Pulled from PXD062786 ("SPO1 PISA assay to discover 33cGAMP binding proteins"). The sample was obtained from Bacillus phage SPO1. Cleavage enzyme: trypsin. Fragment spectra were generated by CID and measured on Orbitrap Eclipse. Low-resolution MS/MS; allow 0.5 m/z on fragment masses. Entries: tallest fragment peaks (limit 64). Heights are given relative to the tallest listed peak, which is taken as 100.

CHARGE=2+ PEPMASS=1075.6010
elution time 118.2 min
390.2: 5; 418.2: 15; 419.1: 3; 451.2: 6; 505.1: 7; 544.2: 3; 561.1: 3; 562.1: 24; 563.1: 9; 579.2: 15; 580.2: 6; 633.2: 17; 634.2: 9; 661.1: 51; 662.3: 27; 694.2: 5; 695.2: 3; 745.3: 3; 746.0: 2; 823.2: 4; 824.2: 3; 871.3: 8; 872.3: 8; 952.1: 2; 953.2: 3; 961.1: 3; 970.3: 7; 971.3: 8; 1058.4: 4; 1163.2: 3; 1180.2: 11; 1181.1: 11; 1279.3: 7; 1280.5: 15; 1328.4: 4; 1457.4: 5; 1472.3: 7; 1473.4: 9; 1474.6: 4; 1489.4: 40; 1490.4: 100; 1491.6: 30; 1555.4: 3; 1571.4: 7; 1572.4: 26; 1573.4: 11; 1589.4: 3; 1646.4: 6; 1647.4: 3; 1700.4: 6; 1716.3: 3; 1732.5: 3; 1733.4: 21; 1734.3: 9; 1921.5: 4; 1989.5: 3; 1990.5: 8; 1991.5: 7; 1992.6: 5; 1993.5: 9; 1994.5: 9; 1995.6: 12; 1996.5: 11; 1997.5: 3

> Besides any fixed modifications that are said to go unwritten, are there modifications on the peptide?
Yes, record a TMTpro tag on the N-terminus and a TMTpro tag on K14.

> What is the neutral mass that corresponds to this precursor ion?
Applying (m/z − 1.00728) × 2 yields 2149.187 Da.

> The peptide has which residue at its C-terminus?
It is lysine (K).

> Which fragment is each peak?
- y1, 451.2
- y2, 579.2
- y3, 694.2
- y4, 823.2
- y5, 952.1
- y7, 1180.2
- y8, 1279.3
- y10, 1489.4
- y10^2+, 745.3
- y13, 1732.5
- b1, 418.2
- b2, 505.1
- b3, 562.1
- b4, 661.1
- b6, 871.3
- b7, 970.3
- y2-H2O, 561.1
- y7-NH3, 1163.2
- b3-H2O, 544.2
- a1, 390.2
- a4, 633.2
- b1 M+1, 419.1
- b3 M+1, 563.1
- y2 M+1, 580.2
- b4 M+1, 662.3
- y3 M+1, 695.2
- y4 M+1, 824.2

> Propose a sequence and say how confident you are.
[+304.2071]-ISGVPIVNNEEDQK[+304.2071]
Est. probability: 0.99

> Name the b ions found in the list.
b1, b2, b3, b4, b6 and b7.

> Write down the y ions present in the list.
y1, y2, y3, y4, y5, y7, y8, y10 and y13.